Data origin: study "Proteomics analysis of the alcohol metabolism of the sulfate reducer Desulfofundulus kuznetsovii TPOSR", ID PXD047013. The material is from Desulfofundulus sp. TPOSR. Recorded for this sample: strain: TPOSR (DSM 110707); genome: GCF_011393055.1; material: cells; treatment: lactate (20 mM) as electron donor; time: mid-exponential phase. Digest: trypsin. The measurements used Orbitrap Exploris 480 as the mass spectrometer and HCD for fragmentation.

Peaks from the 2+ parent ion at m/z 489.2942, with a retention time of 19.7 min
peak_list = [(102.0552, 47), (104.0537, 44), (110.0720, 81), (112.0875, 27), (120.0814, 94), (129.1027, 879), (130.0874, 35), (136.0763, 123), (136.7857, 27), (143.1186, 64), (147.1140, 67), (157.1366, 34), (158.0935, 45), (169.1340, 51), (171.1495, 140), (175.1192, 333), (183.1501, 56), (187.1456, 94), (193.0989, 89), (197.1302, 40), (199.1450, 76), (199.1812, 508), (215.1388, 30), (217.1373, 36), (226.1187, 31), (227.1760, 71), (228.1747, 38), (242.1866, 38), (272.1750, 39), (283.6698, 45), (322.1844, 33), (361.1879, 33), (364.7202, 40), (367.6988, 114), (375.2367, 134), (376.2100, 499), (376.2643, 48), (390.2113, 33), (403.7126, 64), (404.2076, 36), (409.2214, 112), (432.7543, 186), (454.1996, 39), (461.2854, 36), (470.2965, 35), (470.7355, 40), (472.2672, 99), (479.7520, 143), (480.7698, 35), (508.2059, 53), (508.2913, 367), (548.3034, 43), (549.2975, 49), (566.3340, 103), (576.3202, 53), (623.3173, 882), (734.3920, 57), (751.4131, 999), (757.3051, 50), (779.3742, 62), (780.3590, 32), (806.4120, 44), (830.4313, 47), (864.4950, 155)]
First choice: LLKDVSFR (98%)
Modified residues: none; Chemical formula: C45H76N12O12; Monoisotopic mass: 976.5706 Da; Share of listed intensity explained: 57%; Backbone bonds with an ion: 7 of 7; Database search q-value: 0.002; Neutral mass: 976.574 Da; Order taken from the database: none
Annotated peaks: y1 = 175.1192, y2 = 322.1844, y3 = 409.2214, y4 = 508.2913, y5 = 623.3173, y6 = 751.4131, y6^2 = 376.2100, y7 = 864.4950, y7^2 = 432.7543, b2 = 227.1760, b4 = 470.2965, y1-NH3 = 158.0935, y6-NH3 = 734.3920, y6-NH3^2 = 367.6988, a2 = 199.1812, internal LK = 242.1866, R-NH3 immonium = 112.0875, F immonium = 120.0814